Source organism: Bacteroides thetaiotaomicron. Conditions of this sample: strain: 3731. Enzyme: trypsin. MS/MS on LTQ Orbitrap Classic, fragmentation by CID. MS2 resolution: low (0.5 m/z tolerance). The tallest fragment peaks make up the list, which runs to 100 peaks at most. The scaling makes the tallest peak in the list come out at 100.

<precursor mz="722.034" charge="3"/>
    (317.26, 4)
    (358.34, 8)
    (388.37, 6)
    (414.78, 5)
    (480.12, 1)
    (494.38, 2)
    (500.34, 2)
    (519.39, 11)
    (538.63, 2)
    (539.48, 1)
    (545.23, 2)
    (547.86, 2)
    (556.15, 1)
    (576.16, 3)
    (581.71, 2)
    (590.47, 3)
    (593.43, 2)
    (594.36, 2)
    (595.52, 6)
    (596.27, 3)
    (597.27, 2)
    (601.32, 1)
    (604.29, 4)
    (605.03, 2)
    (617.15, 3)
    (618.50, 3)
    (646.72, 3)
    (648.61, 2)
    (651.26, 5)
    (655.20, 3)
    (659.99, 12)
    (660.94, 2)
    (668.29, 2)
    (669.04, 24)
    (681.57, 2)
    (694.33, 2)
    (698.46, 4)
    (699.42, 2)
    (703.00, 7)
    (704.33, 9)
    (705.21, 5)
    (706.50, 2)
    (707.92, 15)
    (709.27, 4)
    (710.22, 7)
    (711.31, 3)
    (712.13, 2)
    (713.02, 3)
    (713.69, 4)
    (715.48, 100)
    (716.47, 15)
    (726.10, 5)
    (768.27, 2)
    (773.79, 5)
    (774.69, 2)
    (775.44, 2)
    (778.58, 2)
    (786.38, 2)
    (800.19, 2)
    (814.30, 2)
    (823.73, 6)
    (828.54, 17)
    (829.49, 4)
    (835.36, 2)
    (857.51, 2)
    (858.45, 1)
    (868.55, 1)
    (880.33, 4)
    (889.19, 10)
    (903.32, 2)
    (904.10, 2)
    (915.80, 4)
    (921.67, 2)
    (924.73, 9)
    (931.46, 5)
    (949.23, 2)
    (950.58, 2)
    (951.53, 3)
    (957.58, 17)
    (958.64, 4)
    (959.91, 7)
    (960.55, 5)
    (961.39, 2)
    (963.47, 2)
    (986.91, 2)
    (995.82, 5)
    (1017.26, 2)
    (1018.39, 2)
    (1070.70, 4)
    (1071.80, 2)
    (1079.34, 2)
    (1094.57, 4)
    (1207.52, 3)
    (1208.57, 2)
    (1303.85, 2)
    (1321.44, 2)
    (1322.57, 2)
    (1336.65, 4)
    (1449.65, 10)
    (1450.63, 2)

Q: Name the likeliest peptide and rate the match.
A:
* KDGNSINAMYLELPVMAAAR | confident

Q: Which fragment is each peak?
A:
y7	715.48
b12++	669.04
y9	957.58
y8	828.54
y7 iso1	716.47
b12-H2O++	659.99
y5	519.39
b16++	889.19
b13	1449.65
b17++	924.73
y7++	358.34
y4	388.37
b9	931.46
y8++	414.78
y3	317.26
y7-NH3	698.46
b12	1336.65
y8 iso1	829.49
y9 iso1	958.64
b10	1094.57
y10	1070.70
y6	618.50
b13 iso1	1450.63
b10++	547.86
y7-NH3 iso1	699.42
y10 iso1	1071.80

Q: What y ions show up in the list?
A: y3, y4, y5, y6, y7, y8, y9 and y10.

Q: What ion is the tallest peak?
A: At m/z 715.48: y7, corresponding to the last 7 residues (PVMAAAR), charge 1+.